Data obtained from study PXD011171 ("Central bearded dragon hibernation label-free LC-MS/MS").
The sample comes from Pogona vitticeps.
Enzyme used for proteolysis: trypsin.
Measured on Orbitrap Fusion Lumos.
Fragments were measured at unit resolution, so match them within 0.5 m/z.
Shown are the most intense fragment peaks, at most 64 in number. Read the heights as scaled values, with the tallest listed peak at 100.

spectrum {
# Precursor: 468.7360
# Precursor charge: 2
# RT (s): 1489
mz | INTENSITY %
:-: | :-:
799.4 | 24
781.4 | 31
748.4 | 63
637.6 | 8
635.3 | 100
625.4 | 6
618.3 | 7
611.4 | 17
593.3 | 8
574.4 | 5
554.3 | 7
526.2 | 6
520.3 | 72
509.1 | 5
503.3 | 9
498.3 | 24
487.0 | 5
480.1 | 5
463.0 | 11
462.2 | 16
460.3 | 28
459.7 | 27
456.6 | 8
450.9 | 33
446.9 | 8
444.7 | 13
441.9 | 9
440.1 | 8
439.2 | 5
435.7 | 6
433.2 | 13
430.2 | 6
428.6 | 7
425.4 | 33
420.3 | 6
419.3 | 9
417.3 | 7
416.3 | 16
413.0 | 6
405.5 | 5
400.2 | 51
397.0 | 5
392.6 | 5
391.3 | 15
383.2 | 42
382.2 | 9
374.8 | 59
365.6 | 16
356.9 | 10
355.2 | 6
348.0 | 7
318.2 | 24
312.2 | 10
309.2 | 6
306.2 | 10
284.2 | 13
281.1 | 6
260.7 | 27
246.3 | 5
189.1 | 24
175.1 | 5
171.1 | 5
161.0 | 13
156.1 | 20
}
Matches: {"STLADHHR": "good", "STLDAHHR": "speculative"}
The peaks leave doubt about the order of one residue pair.
Modifications: none | Taxon: Pogona vitticeps | Neutral mass: 935.457 Da | Residues the ladder does not order: A4-H6
Fragment annotation, assuming the first: y(1) +R at 175.1; y(2) +H at 312.2; y(5) +ADH at 635.3; y(5)(2+) at 318.2; y(6) +L at 748.4; y(6)(2+) at 374.8; y(7)(2+) +T at 425.4; b(2) +ST at 189.1; b(6) at 625.4; y(5)-NH3 at 618.3; b(2)-H2O at 171.1; b(3)-H2O at 284.2; b(4)-H2O at 355.2; a(2) at 161.0; parent-H2O(2+) at 459.7